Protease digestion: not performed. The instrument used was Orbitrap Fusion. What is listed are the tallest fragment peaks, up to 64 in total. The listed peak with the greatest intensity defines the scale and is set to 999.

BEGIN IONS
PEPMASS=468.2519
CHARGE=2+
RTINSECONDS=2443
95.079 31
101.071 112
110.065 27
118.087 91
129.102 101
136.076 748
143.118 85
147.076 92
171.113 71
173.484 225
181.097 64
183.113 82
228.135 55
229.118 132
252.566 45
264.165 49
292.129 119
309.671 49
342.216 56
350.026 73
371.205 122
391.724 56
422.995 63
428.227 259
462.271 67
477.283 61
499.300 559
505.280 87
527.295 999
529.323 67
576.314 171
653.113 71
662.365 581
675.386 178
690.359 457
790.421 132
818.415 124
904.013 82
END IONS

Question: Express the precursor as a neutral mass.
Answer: (m/z − 1.00728) × 2 = 934.489 Da.

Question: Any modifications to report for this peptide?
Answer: No reportable modification.

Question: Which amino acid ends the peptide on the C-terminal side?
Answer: Valine, i.e. V.

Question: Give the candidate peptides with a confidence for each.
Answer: RVDGVYQV (confidence 99%)

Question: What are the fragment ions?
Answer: b5 527.30, imm. Y 136.08, a6 662.37, a5 499.30, b6 690.36, b4 428.23, a7 790.42, y2-NH3 229.12, b7 818.42, b3 371.21, int YQ 292.13, imm. Q 101.07, y1 118.09, y2-H2O 228.14

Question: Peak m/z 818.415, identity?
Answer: m/z 818.415 is due to b7, that is, the first 7 residues (RVDGVYQ), charge 1+.